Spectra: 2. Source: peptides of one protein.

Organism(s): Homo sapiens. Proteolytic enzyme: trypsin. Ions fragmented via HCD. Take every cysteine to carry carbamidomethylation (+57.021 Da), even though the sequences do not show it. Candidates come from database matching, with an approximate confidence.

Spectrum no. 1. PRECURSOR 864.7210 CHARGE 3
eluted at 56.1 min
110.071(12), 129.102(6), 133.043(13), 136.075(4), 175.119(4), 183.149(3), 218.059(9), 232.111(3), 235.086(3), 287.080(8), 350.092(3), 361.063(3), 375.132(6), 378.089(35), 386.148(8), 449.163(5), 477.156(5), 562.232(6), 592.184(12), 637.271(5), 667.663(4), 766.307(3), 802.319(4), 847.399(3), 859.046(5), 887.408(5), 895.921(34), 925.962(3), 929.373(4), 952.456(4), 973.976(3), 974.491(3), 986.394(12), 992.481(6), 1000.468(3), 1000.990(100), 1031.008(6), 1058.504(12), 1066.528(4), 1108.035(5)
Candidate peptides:
#1 CGCVDPLPGRLPFHGYESACSGR: confident
Labelled peaks: 1000.990 = y18^2, 378.089 = b3, 895.921 = y16^2, 133.043 = a1, 1058.504 = y19^2, 986.394 = y9, 592.184 = b5, 110.071 = H immonium, 218.059 = b2, 992.481 = y18-17^2, 562.232 = y10^2, 375.132 = internal-CVD, 859.046 = prec-17^3, 449.163 = a4, 887.408 = y16-17^2, 637.271 = y6, 1108.035 = y20^2, 477.156 = b4, 952.456 = y17^2, 136.075 = Y immonium, 929.373 = y8, 175.119 = y1, 802.319 = b7, 847.399 = y15^2, 766.307 = y7, 350.092 = a3

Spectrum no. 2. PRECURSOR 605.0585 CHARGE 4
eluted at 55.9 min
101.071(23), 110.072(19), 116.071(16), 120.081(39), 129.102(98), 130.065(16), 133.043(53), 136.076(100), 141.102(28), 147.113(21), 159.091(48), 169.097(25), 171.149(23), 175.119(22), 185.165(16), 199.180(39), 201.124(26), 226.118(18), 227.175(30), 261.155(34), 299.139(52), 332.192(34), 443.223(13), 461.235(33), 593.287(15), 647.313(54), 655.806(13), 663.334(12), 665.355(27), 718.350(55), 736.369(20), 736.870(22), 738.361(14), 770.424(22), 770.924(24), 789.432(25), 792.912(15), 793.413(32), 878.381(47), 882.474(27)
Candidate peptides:
#1 APTSIKEVYKDPPLCAWEANK: confident
Labelled peaks: 136.076 = Y immonium, 129.102 = y1-18, 718.350 = y6, 647.313 = y5, 133.043 = C(cam) immonium, 159.091 = W immonium, 878.381 = y7, 332.192 = y3, 261.155 = y2, 461.235 = y4, 141.102 = a2, 665.355 = b12^2, 201.124 = internal-SI, 169.097 = b2, 770.924 = b14^2 iso1, 770.424 = b14^2, 147.113 = y1, 593.287 = y10^2, 443.223 = y4-18

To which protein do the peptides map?
Sperm microtubule inner protein 6 (SPMIP6, Q8NCR6).

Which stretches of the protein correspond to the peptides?
APTSIKEVYKDPPLCAWEANK (21-41), CGCVDPLPGRLPFHGYESACSGR (182-204).

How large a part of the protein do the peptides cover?
The coverage comes to 44 of 262 residues, or 17%.